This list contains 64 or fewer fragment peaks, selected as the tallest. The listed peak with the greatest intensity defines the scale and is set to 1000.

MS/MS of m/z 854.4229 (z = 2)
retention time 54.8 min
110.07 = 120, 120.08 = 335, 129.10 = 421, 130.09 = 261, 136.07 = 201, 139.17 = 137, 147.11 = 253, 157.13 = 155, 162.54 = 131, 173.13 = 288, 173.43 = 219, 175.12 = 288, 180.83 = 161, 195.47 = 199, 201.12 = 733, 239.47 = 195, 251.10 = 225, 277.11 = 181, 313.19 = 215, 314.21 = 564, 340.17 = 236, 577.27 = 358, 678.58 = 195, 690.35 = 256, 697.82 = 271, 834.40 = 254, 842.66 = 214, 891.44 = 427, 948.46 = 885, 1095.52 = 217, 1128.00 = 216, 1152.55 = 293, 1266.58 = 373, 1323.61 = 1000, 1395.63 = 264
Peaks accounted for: 120.08 imm(F); 173.13 a2; 175.12 y1; 201.12 b2; 314.21 b3; 577.27 y7; 690.35 y8; 697.82 y18++; 834.40 y10; 891.44 y11; 948.46 y12; 1095.52 y13; 1152.55 y14; 1266.58 y16; 1323.61 y17
Candidates:
1. SLLAGGGGFGGGSLSGGGGSR (confidence 99%)
Modified residues: none
Explained intensity: 61%
Bonds covered: 12 of 20
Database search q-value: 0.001
Protein match: Keratin, type I cytoskeletal 15 (KRT15, P19012)
Organism: Homo sapiens
Measured neutral mass: 1706.831 Da
Order not fixed by the main ion series: S1-L2, G12-S13, S15-S20

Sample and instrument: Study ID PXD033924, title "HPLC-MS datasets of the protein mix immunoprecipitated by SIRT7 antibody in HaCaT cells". This sample is of Homo sapiens origin. Recorded for this sample: strain: HaCaT; material: keratinocyte cell lysate; medium: DMEM with 10% fetal bovine serum. Digestion of the proteins employed trypsin. Recorded with HCD fragmentation (instrument: Orbitrap Fusion).